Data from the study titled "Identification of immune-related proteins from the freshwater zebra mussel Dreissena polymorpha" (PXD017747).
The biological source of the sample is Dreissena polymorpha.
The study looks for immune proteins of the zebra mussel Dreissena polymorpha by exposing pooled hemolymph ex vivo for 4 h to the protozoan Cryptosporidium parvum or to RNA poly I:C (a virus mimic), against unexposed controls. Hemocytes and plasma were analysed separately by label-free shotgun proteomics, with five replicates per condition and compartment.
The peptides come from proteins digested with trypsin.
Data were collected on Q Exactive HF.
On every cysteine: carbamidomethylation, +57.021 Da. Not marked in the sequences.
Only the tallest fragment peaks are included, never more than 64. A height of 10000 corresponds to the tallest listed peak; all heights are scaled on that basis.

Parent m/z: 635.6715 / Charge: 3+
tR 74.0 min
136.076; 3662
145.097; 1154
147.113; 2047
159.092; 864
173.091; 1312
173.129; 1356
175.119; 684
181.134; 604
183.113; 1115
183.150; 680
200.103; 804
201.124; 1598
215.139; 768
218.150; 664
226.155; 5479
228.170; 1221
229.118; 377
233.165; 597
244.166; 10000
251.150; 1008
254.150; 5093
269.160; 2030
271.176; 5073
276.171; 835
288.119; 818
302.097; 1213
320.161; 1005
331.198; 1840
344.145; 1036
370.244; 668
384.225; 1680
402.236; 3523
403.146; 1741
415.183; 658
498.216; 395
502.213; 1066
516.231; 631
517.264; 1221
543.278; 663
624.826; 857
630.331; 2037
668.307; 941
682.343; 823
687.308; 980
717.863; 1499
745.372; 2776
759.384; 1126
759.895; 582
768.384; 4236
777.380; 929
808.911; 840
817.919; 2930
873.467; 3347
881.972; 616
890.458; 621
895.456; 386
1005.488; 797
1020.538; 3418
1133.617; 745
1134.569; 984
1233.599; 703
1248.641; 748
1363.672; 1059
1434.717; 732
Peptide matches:
1. VK(carb)VTADDLFKDIDASPK 90%
Modified residues: carbamylation on K2
Molecular formula: C84H137N21O29
Bonds covered: 14 of 16
Measured neutral mass: 1903.993 Da
Stretches of unproven order: V1-K2, D11-I12
Marked peaks:
145.097  TA-CO internal
147.113  y1
173.091  TA internal
173.129  VT-CO internal
183.113  VT-H2O internal
201.124  VT internal
226.155  y2-H2O
229.118  DL internal
244.166  y2
254.150  b2-NH3
271.176  b2
276.171  FK internal
288.119  TAD internal
302.097  ADD internal
331.198  y3
344.145  DDL internal
370.244  b3
384.225  y4-H2O
402.236  y4
403.146  TADD internal
415.183  ADDL internal
517.264  y5
624.826  y11++
682.343  y12++
717.863  y13++
745.372  y7
759.384  y14-H2O++
768.384  y14++
808.911  y15-H2O++
817.919  y15++
873.467  y8
1020.538  y9
1133.617  y10
1248.641  y11
1363.672  y12
1434.717  y13